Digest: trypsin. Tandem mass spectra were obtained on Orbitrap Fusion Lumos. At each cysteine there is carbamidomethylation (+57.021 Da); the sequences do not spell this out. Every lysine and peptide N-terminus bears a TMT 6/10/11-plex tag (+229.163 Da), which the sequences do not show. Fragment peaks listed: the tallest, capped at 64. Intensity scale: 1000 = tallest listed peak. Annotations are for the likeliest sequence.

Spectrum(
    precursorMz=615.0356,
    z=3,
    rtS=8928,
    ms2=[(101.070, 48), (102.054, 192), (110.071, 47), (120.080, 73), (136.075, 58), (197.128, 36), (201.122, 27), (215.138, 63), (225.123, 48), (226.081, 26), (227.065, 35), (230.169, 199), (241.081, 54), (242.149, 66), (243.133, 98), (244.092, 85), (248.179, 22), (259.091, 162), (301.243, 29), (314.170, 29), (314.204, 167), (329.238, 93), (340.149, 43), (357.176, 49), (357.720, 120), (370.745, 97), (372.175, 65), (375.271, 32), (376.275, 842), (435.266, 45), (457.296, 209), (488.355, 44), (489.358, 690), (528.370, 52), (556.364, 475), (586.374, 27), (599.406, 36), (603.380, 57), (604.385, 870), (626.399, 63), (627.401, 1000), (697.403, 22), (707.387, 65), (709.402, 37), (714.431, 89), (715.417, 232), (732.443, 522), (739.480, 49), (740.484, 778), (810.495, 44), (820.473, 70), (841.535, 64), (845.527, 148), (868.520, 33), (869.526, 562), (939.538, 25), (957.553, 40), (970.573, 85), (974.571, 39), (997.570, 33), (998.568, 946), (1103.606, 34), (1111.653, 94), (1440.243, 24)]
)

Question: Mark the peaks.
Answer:
101.070  Q immonium
102.054  E immonium
215.138  internal-LE-28
225.123  internal-LE-18
230.169  intact tag
241.081  internal-EE-18
242.149  internal-LQ
243.133  internal-LE
244.092  internal-QD
259.091  internal-EE
301.243  a1
314.170  internal-ALE
329.238  b1
357.176  internal-LQD
357.720  y4-18^2+
372.175  internal-LEE
376.275  y1
457.296  b2
489.358  y2
528.370  a3
556.364  b3
586.374  y3-18
599.406  a4
604.385  y3
627.401  b4
714.431  y4-18
715.417  y4-17
732.443  y4
740.484  b5
841.535  a6
845.527  y5
869.526  b6
970.573  a7
974.571  y6
998.568  b7
1103.606  y7
1111.653  b8

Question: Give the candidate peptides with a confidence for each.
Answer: VQVALEELQDLK (confidence 0.99)